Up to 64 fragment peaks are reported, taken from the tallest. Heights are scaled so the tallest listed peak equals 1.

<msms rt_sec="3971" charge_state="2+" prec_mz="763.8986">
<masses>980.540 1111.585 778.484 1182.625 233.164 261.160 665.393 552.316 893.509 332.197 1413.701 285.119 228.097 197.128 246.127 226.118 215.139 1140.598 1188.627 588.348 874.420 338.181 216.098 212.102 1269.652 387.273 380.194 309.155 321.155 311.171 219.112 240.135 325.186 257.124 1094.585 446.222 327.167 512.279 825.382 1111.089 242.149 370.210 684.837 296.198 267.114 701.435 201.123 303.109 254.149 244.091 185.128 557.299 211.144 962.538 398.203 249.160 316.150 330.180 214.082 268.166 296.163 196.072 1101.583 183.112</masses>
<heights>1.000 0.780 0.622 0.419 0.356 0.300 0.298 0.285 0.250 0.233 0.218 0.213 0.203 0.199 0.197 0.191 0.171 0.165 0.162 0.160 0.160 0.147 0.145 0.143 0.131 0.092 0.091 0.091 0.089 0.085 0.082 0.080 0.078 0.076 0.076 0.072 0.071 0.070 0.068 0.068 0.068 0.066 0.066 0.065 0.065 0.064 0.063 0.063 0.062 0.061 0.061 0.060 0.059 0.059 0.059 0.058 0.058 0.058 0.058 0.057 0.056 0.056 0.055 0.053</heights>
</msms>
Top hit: LGSSAMSDILTIYR - almost certain, 98%
Formula: C66H111N17O22S
Theoretical neutral mass: 1525.7810 Da
Precursor mass error: +1.1 ppm
Share of listed intensity explained: 50%
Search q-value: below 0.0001
Source protein: Uncharacterized protein (LMXM_03_0070, E9AJP2)
Position in protein: 341-354
Order taken from the database: G2-S3, T11-I12, Y13-R14
Matched peaks: 197.128 [internal LT-H2O], 215.139 [internal LT], 240.135 [b3-H2O], 316.150 [internal SDI], 321.155 [y2-NH3], 327.167 [b4-H2O], 338.181 [y2], 398.203 [b5-H2O], 552.316 [y4], 665.393 [y5], 778.484 [y6], 893.509 [y7], 962.538 [y8-H2O], 980.540 [y8], 1111.585 [y9], 1182.625 [y10], 1269.652 [y11], 1413.701 [y13]

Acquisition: Sample from Leishmania mexicana MHOM/GT/2001/U1103. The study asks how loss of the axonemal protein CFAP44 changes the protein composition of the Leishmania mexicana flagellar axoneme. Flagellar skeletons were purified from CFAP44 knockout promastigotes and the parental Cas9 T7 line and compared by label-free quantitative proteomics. Recorded for this sample: strain: MHOM/GT/2001/U1103 Cas9 T7; material: flagellar skeletons (axonemes) of promastigotes; genotype: parental (Cas9 T7); extract: detergent- and salt-insoluble flagellar skeleton fraction. Protease used: trypsin. Acquisition details: instrument Q Exactive, fragmentation HCD.